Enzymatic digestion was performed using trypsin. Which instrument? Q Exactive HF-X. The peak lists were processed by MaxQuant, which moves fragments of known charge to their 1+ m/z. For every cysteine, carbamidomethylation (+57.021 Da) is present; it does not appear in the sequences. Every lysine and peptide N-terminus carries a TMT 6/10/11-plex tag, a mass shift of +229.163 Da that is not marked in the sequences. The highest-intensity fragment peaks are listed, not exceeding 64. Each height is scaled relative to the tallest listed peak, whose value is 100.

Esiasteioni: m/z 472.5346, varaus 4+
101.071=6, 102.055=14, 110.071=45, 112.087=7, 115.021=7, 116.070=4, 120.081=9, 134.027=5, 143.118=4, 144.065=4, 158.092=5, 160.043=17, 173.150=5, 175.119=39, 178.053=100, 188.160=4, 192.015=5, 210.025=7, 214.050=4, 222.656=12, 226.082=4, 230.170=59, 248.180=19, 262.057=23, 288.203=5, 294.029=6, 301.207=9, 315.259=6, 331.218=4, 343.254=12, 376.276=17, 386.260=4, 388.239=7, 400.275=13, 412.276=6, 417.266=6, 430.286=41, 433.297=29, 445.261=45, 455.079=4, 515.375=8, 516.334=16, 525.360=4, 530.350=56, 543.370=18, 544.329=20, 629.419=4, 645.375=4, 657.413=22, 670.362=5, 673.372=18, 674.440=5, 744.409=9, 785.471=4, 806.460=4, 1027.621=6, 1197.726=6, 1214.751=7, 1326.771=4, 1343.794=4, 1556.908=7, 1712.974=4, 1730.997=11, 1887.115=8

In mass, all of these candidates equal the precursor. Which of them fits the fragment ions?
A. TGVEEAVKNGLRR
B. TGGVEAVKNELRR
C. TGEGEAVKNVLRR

B - TGGVEAVKNELRR.

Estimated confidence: confident, 99%
Fragment annotation:
- 102.055: immonium E
- 112.087: immonium R-NH3
- 158.092: y1-NH3
- 175.119: y1
- 222.656: y3^2+
- 230.170: whole tag
- 331.218: b1
- 388.239: b2
- 417.266: a3
- 445.261: b3
- 516.334: a4
- 544.329: b4
- 645.375: a5
- 657.413: internal EAVK
- 670.362: y5-NH3
- 673.372: b5
- 744.409: b6
- 1027.621: y6-NH3
- 1197.726: y8-NH3
- 1214.751: y8
- 1326.771: y9-NH3
- 1343.794: y9
- 1556.908: b11
- 1887.115: prec